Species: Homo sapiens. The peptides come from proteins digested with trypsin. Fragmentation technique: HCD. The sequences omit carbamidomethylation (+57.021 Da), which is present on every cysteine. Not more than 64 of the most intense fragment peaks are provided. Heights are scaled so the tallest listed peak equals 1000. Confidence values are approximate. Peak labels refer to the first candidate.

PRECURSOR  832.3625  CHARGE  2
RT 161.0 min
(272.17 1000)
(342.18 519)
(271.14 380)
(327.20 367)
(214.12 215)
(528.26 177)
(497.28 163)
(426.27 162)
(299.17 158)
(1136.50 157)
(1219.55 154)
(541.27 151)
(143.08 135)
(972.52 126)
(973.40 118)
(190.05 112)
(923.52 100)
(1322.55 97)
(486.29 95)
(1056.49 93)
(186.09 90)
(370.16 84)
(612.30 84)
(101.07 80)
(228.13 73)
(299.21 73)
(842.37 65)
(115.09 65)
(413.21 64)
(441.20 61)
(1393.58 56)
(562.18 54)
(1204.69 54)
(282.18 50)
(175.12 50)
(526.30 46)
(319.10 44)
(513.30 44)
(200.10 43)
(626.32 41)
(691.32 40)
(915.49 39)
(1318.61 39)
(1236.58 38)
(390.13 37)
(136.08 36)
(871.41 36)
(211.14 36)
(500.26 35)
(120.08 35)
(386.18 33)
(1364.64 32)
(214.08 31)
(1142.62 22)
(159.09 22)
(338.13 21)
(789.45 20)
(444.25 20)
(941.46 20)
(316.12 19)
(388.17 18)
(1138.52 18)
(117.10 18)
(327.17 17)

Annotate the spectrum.
mz,ion
272.17,y(2)
342.18,b(3)
271.14,b(2)
528.26,b(4)
541.27,y(5)
143.08,b(1)
973.40,y(9)
1322.55,y(11)
101.07,immonium Q
842.37,y(8)
115.09,a(1)
1393.58,y(12)
175.12,y(1)
200.10,int. QA
691.32,b(5)
136.08,immonium Y
500.26,a(4)
386.18,int. QAW
159.09,immonium W

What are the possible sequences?
(carb)-VQAWYMDDAPGDPR (99%)

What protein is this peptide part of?
Acireductone dioxygenase (ADI1, Q9BV57), residues 2 to 15.

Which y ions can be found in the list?
y1, y2, y5, y8, y9, y11 and y12.